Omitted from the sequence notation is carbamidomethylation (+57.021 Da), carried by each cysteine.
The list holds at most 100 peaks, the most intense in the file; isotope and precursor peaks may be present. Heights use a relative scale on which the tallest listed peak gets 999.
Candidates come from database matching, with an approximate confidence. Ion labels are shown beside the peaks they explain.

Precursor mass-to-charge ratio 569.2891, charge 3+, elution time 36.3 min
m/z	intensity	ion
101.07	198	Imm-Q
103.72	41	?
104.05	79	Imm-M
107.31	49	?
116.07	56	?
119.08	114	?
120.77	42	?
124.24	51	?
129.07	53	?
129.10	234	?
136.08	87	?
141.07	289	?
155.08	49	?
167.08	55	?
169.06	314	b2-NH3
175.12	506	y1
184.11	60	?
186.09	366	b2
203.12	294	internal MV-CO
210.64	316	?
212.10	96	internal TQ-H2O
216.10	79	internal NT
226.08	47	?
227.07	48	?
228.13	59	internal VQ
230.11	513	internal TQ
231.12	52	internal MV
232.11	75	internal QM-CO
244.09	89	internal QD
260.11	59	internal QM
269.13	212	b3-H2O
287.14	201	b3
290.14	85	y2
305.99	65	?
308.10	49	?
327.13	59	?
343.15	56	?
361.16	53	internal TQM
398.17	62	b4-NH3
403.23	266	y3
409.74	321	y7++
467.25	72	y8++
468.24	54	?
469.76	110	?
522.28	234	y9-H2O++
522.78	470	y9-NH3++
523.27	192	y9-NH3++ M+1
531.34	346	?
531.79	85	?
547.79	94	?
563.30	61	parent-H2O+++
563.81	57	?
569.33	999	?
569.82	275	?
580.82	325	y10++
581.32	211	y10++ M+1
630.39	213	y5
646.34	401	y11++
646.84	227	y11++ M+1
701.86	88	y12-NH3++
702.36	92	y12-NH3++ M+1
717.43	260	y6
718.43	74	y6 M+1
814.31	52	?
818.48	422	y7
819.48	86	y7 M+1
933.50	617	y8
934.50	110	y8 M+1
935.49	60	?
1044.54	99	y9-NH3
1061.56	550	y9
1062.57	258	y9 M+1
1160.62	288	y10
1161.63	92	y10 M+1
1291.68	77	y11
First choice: ANTQMVQDTSVKIDR [very high, 99%]
Elemental formula: C69H120N22O26S
Protein's organism: Clostridioides difficile
Observed mass: 1704.845 Da
Residues whose order the peaks leave open: A1-N2, V11-K12

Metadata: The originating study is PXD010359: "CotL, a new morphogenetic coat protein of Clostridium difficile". The sample was sourced from Clostridioides difficile 630. Spore protein pellets in 8 M urea/100 mM NH4HCO3, sonicated, reduced (TCEP), alkylated (iodoacetamide), digested with Lys-C then trypsin, C18 desalted; nLC-1000 coupled to Q Exactive HF, DDA. Conditions of this sample: strain: 630; material: spores; extract: total spore proteins, urea 8 M. The protein sample was treated with trypsin for digestion. Spectra were acquired by HCD fragmentation; the instrument was Q Exactive HF.